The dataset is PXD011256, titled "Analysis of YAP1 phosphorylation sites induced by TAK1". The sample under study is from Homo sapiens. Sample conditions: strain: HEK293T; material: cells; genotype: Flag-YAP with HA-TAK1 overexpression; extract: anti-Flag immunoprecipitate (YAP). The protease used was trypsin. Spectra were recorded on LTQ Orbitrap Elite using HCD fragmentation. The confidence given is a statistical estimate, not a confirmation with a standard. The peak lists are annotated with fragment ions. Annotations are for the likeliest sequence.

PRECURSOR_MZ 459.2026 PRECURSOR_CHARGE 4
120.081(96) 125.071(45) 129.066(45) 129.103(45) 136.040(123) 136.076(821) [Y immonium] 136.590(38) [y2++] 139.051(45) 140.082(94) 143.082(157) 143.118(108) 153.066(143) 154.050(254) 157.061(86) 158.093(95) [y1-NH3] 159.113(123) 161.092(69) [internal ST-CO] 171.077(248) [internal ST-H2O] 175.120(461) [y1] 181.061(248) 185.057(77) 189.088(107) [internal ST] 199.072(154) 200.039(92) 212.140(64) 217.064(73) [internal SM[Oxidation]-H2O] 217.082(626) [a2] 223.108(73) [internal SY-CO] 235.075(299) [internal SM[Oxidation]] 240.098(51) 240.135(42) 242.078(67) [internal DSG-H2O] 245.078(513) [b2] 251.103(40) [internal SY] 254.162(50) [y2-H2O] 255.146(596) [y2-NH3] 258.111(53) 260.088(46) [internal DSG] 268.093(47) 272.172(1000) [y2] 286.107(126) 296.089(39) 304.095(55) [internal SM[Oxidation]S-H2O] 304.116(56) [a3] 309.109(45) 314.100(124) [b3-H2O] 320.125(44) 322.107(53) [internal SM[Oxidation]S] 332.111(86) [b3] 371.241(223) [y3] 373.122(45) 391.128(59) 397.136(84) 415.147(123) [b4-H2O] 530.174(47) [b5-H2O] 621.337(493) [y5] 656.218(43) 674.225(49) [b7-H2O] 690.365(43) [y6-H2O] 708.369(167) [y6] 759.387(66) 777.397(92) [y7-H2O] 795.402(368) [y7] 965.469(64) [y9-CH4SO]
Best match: DESTDSGLSM[Oxidation]SSYSVPR
Assignment confidence: 99%
Modifications: oxidation on M10
Calculated mass: 1832.7734 Da
Error: +4.3 ppm
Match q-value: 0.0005
Source protein: Transcriptional coactivator YAP1 (YAP1, P46937)
Taxon: Homo sapiens